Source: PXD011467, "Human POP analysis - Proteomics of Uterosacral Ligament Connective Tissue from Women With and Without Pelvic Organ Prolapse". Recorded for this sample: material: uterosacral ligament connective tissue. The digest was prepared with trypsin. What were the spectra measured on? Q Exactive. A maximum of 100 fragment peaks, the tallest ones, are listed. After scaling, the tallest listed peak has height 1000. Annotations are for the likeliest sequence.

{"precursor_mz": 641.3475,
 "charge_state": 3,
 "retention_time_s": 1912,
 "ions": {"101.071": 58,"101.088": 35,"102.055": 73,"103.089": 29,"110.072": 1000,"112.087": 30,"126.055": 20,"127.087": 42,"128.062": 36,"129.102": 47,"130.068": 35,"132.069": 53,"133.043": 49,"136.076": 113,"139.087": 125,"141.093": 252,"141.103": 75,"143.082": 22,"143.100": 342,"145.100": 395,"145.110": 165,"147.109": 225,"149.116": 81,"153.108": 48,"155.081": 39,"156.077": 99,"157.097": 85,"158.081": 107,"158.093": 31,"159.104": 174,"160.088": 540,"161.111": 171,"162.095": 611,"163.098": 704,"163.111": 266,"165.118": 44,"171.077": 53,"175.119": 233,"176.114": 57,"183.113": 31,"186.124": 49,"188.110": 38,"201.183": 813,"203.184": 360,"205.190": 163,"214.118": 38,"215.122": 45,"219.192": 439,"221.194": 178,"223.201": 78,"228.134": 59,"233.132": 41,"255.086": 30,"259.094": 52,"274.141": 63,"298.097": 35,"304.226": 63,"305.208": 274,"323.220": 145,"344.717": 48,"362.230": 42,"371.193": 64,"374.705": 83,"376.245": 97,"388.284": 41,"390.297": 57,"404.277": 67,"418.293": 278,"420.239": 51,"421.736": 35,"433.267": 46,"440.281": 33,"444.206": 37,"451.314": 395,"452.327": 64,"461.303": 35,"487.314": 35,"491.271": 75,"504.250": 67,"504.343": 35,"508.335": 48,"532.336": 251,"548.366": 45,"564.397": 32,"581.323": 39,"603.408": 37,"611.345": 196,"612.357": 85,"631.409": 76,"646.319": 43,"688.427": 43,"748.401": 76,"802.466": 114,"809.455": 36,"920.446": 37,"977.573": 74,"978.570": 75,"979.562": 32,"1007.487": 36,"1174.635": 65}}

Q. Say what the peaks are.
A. immonium H (110.072) | immonium C(cam) (133.043) | internal-VGG (214.118) | internal-GGL (228.134) | cleaved tag (305.208) | y3^2+ (374.705) | a1 (390.297) | b1 (418.293) | y1 (451.314) | y6^2+ (504.250) | a2 (504.343) | b2 (532.336) | a3 (603.408) | y2 (611.345) | b3 (631.409) | y10^2+ (646.319) | b4 (688.427) | y3 (748.401) | b6 (802.466) | y5 (920.446) | y6 (1007.487) | b10 (1174.635)

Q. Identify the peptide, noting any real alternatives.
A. (+304.21)-INVGGGLSGDHC(+57.02)K(+304.21)
Probability: 99%